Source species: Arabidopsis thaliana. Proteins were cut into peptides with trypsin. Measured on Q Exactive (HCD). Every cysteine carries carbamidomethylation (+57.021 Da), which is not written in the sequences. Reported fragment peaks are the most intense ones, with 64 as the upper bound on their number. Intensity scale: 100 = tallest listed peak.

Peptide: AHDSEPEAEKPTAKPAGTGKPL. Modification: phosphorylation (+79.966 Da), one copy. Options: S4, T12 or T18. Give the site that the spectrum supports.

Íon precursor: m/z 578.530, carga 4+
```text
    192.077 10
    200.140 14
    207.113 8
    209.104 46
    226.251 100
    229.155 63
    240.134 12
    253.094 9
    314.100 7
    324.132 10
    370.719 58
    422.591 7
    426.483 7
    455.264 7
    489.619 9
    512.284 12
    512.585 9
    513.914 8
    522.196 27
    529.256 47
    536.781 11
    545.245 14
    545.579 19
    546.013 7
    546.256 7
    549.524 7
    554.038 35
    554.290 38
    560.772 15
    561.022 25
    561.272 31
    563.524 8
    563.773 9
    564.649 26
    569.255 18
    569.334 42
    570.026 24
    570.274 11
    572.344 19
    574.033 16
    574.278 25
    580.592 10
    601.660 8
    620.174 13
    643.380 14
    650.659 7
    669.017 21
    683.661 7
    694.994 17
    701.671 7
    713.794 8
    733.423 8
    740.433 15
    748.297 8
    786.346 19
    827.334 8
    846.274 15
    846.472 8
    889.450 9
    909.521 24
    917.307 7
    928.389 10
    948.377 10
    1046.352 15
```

Placement on S4 fits y17(3+) at 564.649, y12(2+) at 569.334 and b7 at 846.274; placement on T12 does not. When tested against y8(2+) at 370.719, y17(3+) at 564.649 and y12(2+) at 569.334, the placement at S4 holds and the placement at T18 does not. Site: S4. Peptide: AHDS[Phospho]EPEAEKPTAKPAGTGKPL.

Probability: 99%
Assignments:
int(AK): 200.140
b2: 209.104
y2: 229.155
int(HD): 253.094
b3: 324.132
y8(2+): 370.719
y13(3+): 422.591
int(PAGTGK): 512.284
b5-H3PO4: 522.196
prec-H3PO4(4+): 554.038
prec-H3PO4(4+)+i: 554.290
y21(4+): 560.772
y21(4+)+i: 561.022
y21(4+)+2i: 561.272
y17(3+): 564.649
y12(2+): 569.334
y6: 572.344
prec-H2O(4+): 574.033
prec-NH3(4+): 574.278
b16(3+): 580.592
b5: 620.174
y7: 643.380
b20(3+): 694.994
y20(3+): 701.671
y15(2+): 733.423
y8: 740.433
b7-H3PO4: 748.297
b14(2+): 786.346
b7: 846.274
y17(2+): 846.472
b8: 917.307
b9-H3PO4: 948.377
b9: 1046.352